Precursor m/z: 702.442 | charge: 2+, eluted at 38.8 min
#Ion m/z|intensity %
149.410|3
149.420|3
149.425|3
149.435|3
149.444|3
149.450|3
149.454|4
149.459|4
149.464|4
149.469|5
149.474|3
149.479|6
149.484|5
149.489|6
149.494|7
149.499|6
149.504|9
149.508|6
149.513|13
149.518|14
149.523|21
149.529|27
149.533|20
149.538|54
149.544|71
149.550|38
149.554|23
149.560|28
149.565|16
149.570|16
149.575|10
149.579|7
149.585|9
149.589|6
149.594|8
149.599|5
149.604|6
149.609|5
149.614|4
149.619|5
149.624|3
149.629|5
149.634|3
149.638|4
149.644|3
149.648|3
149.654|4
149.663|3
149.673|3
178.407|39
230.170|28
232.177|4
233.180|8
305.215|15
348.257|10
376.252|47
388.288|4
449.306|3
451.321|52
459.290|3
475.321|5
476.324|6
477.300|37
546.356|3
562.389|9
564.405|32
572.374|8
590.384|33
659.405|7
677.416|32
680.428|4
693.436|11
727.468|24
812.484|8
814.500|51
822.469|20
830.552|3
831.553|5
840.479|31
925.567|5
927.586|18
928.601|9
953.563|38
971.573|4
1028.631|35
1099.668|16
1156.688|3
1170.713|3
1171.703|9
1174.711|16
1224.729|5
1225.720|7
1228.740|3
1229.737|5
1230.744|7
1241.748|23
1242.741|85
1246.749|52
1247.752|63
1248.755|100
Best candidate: [+304.2071]-ATISYLK[+304.2071] - 0.98
Modified residues: a TMTpro tag on the N-terminus and a TMTpro tag on K7
Elemental formula: C53[13C]14H112N10[15N]4O17
Calculated mass: 1402.8681 Da
Residues the ladder does not order: none
Identified fragments: cleaved tag = 305.215; a_1 = 348.257; b_1 = 376.252; a_2 = 449.306; y_1 = 451.321; b_2-H2O = 459.290; b_2 = 477.300; a_3 = 562.389; y_2 = 564.405; b_3-H2O = 572.374; b_3 = 590.384; b_4-H2O = 659.405; b_4 = 677.416; precursor-H2O^2 = 693.436; y_3 = 727.468; a_5 = 812.484; y_4 = 814.500; b_5-H2O = 822.469; b_5 = 840.479; a_6 = 925.567; y_5 = 927.586; b_6 = 953.563; y_6 = 1028.631

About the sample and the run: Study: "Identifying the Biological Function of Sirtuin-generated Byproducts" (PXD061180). Species sampled: Homo sapiens. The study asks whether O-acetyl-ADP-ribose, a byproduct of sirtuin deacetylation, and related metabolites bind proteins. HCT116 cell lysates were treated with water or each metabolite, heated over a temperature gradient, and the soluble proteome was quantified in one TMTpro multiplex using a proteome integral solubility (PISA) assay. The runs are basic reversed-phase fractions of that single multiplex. The sample: strain: HCT116; material: cell lysate; extract: soluble fraction after 48-58 °C heat gradient; multiplexed treatments: water control, O-acetyl-ADP-ribose, ADP-ribose, nicotinamide, NAD, AMP (1 mM each). The sample was digested using trypsin. Setup: Orbitrap Fusion Lumos, HCD.